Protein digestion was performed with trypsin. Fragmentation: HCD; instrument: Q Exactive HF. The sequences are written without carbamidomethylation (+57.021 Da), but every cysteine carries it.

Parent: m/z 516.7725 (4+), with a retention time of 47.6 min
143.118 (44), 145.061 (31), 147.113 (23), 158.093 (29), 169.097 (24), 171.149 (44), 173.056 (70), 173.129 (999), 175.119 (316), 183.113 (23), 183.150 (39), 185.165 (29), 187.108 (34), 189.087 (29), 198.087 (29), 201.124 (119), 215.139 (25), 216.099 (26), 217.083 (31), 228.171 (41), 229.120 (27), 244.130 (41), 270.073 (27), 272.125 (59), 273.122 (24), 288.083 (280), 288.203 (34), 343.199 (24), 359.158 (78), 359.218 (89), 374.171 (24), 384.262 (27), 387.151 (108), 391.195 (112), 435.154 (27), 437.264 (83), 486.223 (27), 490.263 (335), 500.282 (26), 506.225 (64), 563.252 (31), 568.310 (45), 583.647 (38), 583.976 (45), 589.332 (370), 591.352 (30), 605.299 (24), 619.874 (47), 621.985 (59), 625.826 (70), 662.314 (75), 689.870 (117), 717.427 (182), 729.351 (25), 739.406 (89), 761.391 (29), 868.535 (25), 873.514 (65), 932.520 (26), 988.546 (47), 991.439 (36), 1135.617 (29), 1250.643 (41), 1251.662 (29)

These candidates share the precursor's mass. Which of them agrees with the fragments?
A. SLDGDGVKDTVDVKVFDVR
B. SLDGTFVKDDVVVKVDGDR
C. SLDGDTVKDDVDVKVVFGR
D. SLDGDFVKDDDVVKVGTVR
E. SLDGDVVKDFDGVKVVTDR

Answer: E

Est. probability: 99%
Peak assignments: 175.119 y1, 391.195 y3, 490.263 y4, 589.332 y5, 717.427 y6, 359.218 y6++, 873.514 y8, 437.264 y8++, 988.546 y9, 1135.617 y10, 568.310 y10++, 1250.643 y11, 625.826 y11++, 689.870 y12++, 739.406 y13++, 583.647 y16+++, 621.985 y17+++, 201.124 b2, 158.093 y1-NH3, 273.122 y2-NH3, 374.171 y3-NH3, 183.113 b2-H2O, 173.129 a2, 145.061 internal-DG-CO, 173.056 internal-DG, 189.087 internal-TD-CO, 217.083 internal-TD, 228.171 internal-VK, 229.120 internal-LD, 244.130 internal-KD, 272.125 internal-GDV, 288.083 internal-DGD, 343.199 internal-VKD, 384.262 internal-GVKV, 387.151 internal-DGDV, 435.154 internal-DFDG, 506.225 internal-KDFD